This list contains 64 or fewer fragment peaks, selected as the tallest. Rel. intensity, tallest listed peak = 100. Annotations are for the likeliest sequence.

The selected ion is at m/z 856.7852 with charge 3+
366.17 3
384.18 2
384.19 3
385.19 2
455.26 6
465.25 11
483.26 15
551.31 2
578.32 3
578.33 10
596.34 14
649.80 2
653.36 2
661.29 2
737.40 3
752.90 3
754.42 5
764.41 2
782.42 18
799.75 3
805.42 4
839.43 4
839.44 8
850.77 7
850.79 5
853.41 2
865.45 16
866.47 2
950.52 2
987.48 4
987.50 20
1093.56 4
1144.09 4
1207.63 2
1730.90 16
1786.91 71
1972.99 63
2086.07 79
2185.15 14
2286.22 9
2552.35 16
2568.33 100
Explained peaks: b4 (384.19), a5 (455.26), b5-H2O (465.25), b5 (483.26), b6-H2O (578.33), b6 (596.34), y13 2+ (752.90), b7-H2O (764.41), b7 (782.42), y22 3+ (805.42), b8 (839.44), precursor-H2O 3+ (850.77), y16 2+ (865.45), y22 2+ (1207.63), y17 (1786.91), y18 (1972.99), y19 (2086.07), y20 (2185.15), y21 (2286.22), precursor (2568.33)
Ranked matches:
1. GPQTVLWGPGASAGTILFEREPER | fairly high
Modified residues: none | Formula: C115H178N32O35 | Error: +8.0 ppm | Explained intensity: 80% | Bond coverage: 8 of 23 | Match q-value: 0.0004 | Precursor neutral mass: 2567.334 Da | Order not fixed by the main ion series: G1-P2, P9-A11, S12-R24

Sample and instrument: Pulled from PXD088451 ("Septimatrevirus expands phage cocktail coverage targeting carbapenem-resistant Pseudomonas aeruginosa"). The proteins underwent trypsin digestion. The instrument used was timsTOF HT.